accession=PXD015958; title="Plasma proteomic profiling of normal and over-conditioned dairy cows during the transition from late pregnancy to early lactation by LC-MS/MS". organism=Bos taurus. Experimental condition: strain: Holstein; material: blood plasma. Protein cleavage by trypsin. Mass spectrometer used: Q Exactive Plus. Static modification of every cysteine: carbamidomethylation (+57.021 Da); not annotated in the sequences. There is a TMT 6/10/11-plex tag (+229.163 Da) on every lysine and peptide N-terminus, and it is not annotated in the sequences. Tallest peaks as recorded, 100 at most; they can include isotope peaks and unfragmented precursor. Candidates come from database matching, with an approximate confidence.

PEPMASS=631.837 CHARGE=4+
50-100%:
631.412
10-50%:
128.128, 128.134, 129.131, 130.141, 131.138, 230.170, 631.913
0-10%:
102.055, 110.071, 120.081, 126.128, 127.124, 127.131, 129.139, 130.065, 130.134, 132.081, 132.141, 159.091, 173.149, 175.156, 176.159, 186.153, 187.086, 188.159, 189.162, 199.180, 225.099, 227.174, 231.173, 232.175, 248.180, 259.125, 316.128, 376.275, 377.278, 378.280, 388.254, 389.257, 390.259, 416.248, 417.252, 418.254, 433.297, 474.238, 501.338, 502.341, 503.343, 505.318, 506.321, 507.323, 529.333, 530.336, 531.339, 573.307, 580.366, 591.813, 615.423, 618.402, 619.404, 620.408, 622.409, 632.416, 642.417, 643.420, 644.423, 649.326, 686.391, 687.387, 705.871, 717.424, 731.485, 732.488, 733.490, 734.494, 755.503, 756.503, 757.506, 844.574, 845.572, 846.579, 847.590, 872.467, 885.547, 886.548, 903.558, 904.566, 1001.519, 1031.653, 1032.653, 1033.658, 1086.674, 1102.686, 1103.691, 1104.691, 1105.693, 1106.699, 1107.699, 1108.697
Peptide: EDVIWELLN(deam)HAQEHFGK - confident, 98%
Molecular formula: C110[13C]8H176N26[15N]2O33; Theoretical neutral mass: 2523.3164 Da; Share of listed intensity explained: 40%; Backbone bonds with an ion: 12 of 16; From protein: Serotransferrin (TF, Q29443); Location: 283-299; Observed mass: 2523.319 Da
Matched peaks:
376.275: y1+ +K
433.297: y2+ +G
580.366: y3+ +F
717.424: y4+ +H
591.813: y8++
649.326: y9++ +N(deam)
705.871: y10++ +L
474.238: b2+ +ED
573.307: b3+ +V
686.391: b4+ +I
872.467: b5+ +W
1001.519: b6+ +E
102.055: imm(E)
110.071: imm(H)
120.081: imm(F)
159.091: imm(W)
230.170: intact tag
126.128: reporter
127.124: reporter
127.131: reporter
128.128: reporter
128.134: reporter
129.131: reporter
129.139: reporter
130.134: reporter
130.141: reporter
131.138: reporter
132.141: reporter 13C
231.173: intact tag 13C
232.175: intact tag 13C2
377.278: y1+ 13C
378.280: y1+ 13C2